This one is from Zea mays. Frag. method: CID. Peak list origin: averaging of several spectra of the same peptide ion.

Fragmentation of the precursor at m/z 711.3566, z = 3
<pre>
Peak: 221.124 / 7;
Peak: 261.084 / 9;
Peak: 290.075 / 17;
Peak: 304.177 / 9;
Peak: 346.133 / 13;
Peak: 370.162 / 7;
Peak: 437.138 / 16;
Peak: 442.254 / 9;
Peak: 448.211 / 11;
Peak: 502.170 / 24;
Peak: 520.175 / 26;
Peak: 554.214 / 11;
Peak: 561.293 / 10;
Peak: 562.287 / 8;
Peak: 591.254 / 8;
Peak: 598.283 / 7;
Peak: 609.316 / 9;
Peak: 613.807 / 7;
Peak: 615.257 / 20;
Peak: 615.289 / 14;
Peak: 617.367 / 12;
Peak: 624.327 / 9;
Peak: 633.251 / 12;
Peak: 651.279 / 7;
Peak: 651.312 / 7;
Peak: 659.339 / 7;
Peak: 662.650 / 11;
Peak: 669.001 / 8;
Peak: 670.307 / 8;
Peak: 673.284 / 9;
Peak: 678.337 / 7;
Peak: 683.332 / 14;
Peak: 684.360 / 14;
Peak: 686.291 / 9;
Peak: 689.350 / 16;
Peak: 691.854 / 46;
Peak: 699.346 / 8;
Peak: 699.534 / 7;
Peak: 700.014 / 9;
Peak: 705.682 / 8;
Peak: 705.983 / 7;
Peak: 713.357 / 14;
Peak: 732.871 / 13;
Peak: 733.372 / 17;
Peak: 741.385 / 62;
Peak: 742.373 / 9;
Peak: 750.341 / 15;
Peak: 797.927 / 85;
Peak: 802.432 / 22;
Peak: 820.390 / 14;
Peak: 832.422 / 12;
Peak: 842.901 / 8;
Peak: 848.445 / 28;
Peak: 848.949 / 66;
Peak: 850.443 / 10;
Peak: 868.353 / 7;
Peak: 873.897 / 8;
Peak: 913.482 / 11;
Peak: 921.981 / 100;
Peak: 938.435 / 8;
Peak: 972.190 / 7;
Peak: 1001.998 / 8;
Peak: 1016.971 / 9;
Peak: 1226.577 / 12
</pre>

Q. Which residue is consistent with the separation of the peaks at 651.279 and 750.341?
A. The peaks are 99.062 apart, matching valine (V) with residue mass 99.068.

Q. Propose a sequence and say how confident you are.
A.
1. EC(+57.02)FTLVRPLNNENELQR (prob. 0.99)

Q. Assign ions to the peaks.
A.
y(5): 659.34
y(10): 1226.58
y(10)²⁺: 613.81
y(11)²⁺: 691.85
y(12)²⁺: 741.39
y(13)²⁺: 797.93
y(14)²⁺: 848.45
y(15)²⁺: 921.98
y(16)²⁺: 1002.00
b(2): 290.08
b(3): 437.14
b(5): 651.28
b(6): 750.34
y(11)-NH3²⁺: 683.33
y(12)-NH3²⁺: 732.87
y(15)-NH3²⁺: 913.48
b(4)-H2O: 520.18
b(5)-H2O: 633.25
p-NH3³⁺: 705.68
y(12)-NH3²⁺ iso1: 733.37